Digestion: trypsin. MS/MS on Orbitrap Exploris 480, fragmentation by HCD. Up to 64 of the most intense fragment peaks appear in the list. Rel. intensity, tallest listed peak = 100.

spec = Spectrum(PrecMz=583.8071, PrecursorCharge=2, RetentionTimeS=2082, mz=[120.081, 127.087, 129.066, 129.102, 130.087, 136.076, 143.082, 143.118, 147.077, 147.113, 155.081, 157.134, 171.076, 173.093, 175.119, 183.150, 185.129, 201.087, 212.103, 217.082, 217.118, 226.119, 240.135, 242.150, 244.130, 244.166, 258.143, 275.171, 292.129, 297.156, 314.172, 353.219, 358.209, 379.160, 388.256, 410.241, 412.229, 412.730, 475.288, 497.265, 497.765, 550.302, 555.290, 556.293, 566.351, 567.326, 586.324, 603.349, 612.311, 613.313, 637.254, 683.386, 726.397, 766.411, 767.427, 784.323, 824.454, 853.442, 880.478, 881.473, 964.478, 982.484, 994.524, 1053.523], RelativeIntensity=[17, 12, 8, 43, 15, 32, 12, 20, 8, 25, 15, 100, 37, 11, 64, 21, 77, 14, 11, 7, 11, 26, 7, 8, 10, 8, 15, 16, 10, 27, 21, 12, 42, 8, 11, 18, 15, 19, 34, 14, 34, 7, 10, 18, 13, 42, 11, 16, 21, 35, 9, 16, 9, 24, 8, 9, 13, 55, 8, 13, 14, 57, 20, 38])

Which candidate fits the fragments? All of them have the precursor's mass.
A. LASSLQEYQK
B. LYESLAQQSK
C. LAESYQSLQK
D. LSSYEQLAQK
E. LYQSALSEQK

C = LAESYQSLQK. Matched b and y ions per candidate: 5 for A, 2 for B, 11 for C, 3 for D and 3 for E.

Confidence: 99%
Annotation: 129.102 y(1)-H2O, 130.087 y(1)-NH3, 136.076 imm Y, 147.113 y(1), 157.134 a(2), 173.093 AE-CO internal, 185.129 b(2), 201.087 AE internal, 217.082 ES internal, 242.150 LQ internal, 258.143 y(2)-NH3, 275.171 y(2), 292.129 YQ internal, 314.172 b(3), 379.160 SYQ internal, 388.256 y(3), 475.288 y(4), 586.324 y(5)-NH3, 603.349 y(5), 766.411 y(6), 853.442 y(7), 964.478 y(8)-H2O, 982.484 y(8), 1053.523 y(9)